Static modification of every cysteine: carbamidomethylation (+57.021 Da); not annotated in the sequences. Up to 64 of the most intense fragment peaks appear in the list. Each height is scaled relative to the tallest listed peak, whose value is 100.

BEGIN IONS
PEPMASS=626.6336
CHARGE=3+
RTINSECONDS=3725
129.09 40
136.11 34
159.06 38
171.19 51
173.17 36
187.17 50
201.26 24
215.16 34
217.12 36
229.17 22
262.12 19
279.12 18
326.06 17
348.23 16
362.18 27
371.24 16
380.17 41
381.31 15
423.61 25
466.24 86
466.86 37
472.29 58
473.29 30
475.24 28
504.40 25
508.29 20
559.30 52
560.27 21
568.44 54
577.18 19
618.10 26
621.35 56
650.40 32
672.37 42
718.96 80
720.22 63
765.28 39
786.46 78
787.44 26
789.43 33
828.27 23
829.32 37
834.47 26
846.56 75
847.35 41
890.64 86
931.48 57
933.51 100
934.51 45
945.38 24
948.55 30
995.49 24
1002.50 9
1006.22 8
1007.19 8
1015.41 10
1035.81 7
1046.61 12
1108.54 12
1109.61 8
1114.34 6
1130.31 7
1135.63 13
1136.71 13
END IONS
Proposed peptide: TDTGENNNVFNLSPVEK (prob. 0.99)
Modifications: none
Chemical formula: C79H124N22O31
Mass error: -0.7 ppm
Share of listed intensity explained: 27%
Protein: Membrane-associated phosphatidylinositol transfer protein 2 (Pitpnm2, Q6ZPQ6)
Residues: 117-133
Residues whose order the peaks leave open: T1-D2, T3-N6, P14-K17
Labelled peaks: {"129.09": "y1-H2O", "217.12": "b2", "423.61": "b8^2", "472.29": "y4", "559.30": "y5", "560.27": "y5 iso1", "618.10": "b6", "672.37": "y6", "786.46": "y7", "787.44": "y7 iso1", "933.51": "y8", "934.51": "y8 iso1", "945.38": "b9"}

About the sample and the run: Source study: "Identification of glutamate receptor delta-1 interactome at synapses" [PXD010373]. Derived from Mus musculus. Experimental condition: strain: Swiss; material: brain synaptic membrane fraction; time: postnatal day 15; extract: immunoprecipitation, on-bead tryptic digest. Digestion was done with trypsin. Which instrument and fragmentation? Orbitrap Fusion Lumos and HCD. Fragment m/z values are accurate only to about 0.5.